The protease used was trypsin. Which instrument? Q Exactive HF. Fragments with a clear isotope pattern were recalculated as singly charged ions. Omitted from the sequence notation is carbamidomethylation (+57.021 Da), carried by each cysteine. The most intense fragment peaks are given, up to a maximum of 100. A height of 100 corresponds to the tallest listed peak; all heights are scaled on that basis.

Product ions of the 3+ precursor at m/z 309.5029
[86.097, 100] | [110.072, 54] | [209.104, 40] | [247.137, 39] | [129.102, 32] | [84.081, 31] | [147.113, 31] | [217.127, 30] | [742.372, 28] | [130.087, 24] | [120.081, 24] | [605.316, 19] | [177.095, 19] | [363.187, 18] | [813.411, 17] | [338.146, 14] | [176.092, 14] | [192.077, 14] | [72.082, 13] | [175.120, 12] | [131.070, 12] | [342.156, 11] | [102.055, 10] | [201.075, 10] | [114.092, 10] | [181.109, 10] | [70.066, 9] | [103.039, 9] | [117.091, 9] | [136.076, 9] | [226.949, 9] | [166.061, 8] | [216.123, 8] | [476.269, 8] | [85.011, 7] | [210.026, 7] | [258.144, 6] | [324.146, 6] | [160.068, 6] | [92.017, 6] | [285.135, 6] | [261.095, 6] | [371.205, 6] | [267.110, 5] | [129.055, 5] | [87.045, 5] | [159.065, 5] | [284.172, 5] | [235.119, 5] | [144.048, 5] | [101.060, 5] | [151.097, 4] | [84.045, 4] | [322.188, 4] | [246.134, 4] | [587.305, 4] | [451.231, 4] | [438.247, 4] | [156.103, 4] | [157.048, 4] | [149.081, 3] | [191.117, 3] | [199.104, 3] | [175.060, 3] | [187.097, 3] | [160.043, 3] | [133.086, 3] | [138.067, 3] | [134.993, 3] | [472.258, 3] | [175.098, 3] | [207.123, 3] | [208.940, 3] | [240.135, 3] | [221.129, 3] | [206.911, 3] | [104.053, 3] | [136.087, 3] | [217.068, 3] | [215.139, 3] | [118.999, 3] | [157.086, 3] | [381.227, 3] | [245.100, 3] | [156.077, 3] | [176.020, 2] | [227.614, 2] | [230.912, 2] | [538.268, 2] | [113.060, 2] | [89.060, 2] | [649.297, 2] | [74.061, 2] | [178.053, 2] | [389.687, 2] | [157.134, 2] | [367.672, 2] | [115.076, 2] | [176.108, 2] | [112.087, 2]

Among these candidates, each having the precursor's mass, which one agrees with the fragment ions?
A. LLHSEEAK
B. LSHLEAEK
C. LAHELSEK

C, which is LAHELSEK. Matched b and y fragment ions: 3 for A, 3 for B and 9 for C.

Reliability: very high, 98%
Labelled peaks: 74.061 -> y1(2+) | 84.045 -> Imm-E-H2O | 84.081 -> Imm-K-NH3 | 86.097 -> Imm-L/I | 102.055 -> Imm-E | 110.072 -> Imm-H | 129.102 -> y1-H2O | 130.087 -> y1-NH3 | 147.113 -> y1 | 157.134 -> a2 | 258.144 -> y2-H2O | 322.188 -> b3 | 338.146 -> int. AHE | 363.187 -> y3 | 451.231 -> b4 | 476.269 -> y4 | 587.305 -> y5-H2O | 605.316 -> y5 | 742.372 -> y6 | 813.411 -> y7